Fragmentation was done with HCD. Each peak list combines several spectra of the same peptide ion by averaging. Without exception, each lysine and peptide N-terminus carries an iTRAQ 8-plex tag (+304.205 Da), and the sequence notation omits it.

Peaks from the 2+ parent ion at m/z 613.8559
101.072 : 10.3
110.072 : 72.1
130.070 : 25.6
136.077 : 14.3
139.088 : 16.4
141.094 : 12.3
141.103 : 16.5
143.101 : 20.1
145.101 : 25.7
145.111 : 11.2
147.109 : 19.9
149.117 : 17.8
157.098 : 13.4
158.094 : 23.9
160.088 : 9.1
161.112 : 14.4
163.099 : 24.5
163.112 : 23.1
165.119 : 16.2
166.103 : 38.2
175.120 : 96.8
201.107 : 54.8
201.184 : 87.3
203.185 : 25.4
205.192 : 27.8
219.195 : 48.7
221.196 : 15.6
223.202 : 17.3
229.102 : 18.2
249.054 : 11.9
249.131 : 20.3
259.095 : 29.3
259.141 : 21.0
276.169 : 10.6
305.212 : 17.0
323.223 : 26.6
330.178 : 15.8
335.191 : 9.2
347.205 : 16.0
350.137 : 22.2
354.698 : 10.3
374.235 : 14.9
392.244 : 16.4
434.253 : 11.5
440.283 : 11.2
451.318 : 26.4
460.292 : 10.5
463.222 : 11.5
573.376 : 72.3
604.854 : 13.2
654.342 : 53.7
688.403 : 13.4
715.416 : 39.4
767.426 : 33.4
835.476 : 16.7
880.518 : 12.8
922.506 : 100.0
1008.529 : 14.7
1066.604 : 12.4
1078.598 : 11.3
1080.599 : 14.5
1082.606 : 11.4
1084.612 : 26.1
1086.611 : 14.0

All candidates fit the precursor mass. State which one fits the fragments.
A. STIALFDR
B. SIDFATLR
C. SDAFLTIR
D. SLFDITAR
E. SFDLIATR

Pick E, SFDLIATR. For the b and y ions, the match counts are 3 for A, 5 for B, 3 for C, 7 for D and 11 for E.

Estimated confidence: 99%
Fragment matches:
158.09  y1-NH3
175.12  y1
259.14  y2-NH3
276.17  y2
305.21  cleaved tag
330.18  y3-NH3
347.21  y3
392.24  b1
460.29  y4
573.38  y5
604.85  precursor-H2O 2+
654.34  b3
688.40  y6
767.43  b4
835.48  y7
880.52  b5